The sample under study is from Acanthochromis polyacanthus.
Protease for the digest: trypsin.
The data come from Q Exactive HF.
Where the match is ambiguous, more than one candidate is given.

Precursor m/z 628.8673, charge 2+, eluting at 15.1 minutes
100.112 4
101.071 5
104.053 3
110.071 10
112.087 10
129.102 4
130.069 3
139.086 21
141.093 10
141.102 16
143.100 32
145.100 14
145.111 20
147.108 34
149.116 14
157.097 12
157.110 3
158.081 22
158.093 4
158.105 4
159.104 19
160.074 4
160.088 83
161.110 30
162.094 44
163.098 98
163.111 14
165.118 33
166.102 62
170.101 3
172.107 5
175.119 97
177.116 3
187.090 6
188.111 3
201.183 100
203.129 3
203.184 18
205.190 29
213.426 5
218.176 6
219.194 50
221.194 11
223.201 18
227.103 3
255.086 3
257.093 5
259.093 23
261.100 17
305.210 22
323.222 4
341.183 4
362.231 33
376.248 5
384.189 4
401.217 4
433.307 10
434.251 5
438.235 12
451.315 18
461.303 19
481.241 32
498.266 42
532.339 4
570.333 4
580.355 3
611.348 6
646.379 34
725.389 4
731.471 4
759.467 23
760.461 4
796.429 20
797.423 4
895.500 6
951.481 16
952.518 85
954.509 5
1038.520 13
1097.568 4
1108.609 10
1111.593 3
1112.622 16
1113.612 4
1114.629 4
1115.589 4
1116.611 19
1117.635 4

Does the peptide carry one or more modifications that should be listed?
Yes, the following: an iTRAQ 8-plex tag on the N-terminus.

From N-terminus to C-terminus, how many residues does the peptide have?
Length: 9 residues.

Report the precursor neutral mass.
First m/z − 1.00728, then × 2: 1255.720 Da.

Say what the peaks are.
175.119: y1, 498.266: y4, 646.379: b4, 362.231: b1, 481.241: y4-NH3, 759.467: b5, 305.210: intact tag, 796.429: y7, 461.303: b2, 112.087: imm R-NH3, 433.307: a2, 611.348: y5, 895.500: y8, 532.339: b3, 731.471: a5, 384.189: y3-NH3, 401.217: y3, 725.389: y6, 158.093: y1-NH3, 157.110: y1-H2O

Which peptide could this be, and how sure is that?
1. [+304.2054]-GVANIPPER | 0.99

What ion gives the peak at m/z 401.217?
The signal at m/z 401.217 is annotated y3: the last 3 residues (PER), charge 1+.